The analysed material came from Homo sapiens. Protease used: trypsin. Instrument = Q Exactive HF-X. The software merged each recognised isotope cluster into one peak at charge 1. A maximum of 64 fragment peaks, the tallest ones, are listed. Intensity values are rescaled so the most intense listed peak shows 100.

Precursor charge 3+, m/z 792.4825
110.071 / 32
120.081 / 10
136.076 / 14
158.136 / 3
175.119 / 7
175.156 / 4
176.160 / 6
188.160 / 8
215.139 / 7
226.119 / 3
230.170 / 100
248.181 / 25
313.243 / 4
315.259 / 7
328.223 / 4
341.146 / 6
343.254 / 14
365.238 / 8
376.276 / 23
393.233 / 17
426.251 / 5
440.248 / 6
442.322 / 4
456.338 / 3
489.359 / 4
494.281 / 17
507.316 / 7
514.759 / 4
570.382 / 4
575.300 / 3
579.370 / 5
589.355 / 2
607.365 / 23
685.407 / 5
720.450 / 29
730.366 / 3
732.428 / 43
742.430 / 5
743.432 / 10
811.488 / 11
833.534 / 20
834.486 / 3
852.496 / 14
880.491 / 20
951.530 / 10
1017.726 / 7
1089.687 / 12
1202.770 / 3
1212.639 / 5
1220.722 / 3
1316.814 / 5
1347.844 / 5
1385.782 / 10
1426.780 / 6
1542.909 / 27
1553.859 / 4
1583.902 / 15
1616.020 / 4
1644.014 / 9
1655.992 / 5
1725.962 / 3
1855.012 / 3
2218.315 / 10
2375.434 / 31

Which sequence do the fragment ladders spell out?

Precursor (3+) at m/z 792.4825: neutral mass 2374.426 Da.

y series, reading in from the C-terminus, initial value water plus a proton (19.018):
y1 376.276: +357.258 = K(+229.16)
y2 507.316: +131.040 = M
y4 732.428: +225.112 = a mass that would fit P + Q
y5 1089.687: +357.259 = K(+229.16)
y6 1202.770: +113.083 = L/I
y7 1316.814: +114.044 = N
y9 1542.909: +226.095 = a mass that would fit E + P
y10 1655.992: +113.083 = L/I
What remains between the final y ion and the whole peptide (MH+)? 719.44 = a stretch of undetermined residues

From a start of one proton (1.007), the b ions read from the N-terminal end:
b1 393.233: +392.226 = Y with the terminal +229.16
b2 494.281: +101.048 = T
b3 607.365: +113.084 = L/I
b4 720.450: +113.085 = L/I
b5 833.534: +113.084 = L/I
b 1644.014: +810.480 = a stretch of undetermined residues

Reading, N- to C-terminus: (tmt)-YTLLL[gap 226.095]NLK(tmt)[gap 225.112]MK(tmt) (unresolved stretches are given as masses). Each L may be isoleucine.

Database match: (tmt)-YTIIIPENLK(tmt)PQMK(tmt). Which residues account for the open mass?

- PE: calculated 226.095, observed 226.095
- PQ: calculated 225.111, observed 225.112
Calculated mass 2374.427 Da; observed 2374.426 Da.

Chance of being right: 0.99
Annotated peaks:
136.08  immonium Y
230.17  cleaved tag
328.22  int(TII)
341.15  int(PEN)
365.24  a1
376.28  y1
393.23  b1
494.28  b2
507.32  y2
579.37  a3
589.36  b3-H2O
607.37  b3
720.45  b4
732.43  y4
811.49  int(PENLK(tmt))
833.53  b5
1089.69  y5
1202.77  y6
1316.81  y7
1542.91  y9
1616.02  a10
1644.01  b10
1655.99  y10
2375.43  prec